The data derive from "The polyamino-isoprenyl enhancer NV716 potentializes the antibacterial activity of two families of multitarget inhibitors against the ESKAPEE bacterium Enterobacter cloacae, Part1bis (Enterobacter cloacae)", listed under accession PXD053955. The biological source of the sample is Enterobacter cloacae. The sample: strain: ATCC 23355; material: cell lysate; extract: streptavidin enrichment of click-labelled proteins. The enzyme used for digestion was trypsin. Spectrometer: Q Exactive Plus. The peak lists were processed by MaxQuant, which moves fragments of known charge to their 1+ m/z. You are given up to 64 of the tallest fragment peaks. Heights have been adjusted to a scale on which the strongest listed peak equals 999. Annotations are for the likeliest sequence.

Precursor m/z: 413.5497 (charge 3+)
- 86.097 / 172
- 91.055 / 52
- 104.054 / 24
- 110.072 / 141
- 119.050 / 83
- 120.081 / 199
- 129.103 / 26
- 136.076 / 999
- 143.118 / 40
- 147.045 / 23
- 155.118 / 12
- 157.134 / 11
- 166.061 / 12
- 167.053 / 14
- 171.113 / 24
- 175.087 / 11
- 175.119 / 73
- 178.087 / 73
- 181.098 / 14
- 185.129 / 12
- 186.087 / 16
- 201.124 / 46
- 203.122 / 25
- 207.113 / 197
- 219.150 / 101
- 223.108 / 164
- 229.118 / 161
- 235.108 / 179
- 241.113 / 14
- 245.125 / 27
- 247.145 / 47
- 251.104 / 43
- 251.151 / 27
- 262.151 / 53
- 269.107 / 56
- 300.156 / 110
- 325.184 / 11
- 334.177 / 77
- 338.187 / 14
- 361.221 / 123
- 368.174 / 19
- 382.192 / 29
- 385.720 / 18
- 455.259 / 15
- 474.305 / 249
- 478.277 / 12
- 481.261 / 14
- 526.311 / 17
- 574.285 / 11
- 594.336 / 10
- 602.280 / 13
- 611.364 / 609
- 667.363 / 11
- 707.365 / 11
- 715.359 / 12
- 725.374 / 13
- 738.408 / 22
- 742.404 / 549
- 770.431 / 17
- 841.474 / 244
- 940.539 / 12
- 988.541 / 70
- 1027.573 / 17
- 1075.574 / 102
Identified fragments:
ion	m/z
immonium Y	136.076
y5	611.364
y6	742.404
y4	474.305
y7	841.474
immonium F	120.081
internal SF-CO	207.113
internal SF	235.108
immonium L/I	86.097
a2	223.108
immonium H	110.072
y3	361.221
y9	1075.574
internal FV-CO	219.150
internal SFV	334.177
y1	175.119
y8	988.541
internal MH	269.107
y2	262.151
internal FV	247.145
b2	251.104
internal MHL	382.192
internal HL	251.151
y2-NH3	245.125
immonium M	104.054
internal VMH	368.174
internal VMHL	481.261
internal MH-CO	241.113
y6-NH3	725.374
y5-NH3	594.336
Proposed peptide: YSFVMHLVSR (prob. 99%)
Modifications: none
Elemental formula: C57H87N15O14S
Precursor mass error: -0.4 ppm
Share of listed intensity explained: 83%
Bond coverage: 9 of 9